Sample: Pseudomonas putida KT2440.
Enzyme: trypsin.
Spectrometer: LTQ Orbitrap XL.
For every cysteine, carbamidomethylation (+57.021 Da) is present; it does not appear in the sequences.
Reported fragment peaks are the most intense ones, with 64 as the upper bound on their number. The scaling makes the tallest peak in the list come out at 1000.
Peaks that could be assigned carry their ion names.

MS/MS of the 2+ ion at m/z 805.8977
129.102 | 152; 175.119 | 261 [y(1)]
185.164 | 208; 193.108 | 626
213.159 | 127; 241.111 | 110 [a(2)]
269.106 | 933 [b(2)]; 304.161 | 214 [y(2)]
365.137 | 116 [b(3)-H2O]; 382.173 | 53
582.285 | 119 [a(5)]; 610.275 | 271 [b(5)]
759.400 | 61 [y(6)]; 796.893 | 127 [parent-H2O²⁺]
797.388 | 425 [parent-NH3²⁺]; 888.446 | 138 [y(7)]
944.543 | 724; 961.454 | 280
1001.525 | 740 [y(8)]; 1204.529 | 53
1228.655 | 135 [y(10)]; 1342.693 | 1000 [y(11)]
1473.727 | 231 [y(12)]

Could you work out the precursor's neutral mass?
Subtract 1.00728 from the m/z and multiply the result by 2: 1609.781 Da.

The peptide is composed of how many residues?
13 residues long.

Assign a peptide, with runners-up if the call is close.
  HMNNILEINVEER (confidence 99%)

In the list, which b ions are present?
b2 and b5.

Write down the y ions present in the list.
y1, y2, y6, y7, y8, y10, y11 and y12.

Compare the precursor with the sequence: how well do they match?
By calculation the m/z is 805.9014, which means an error of -4.6 ppm.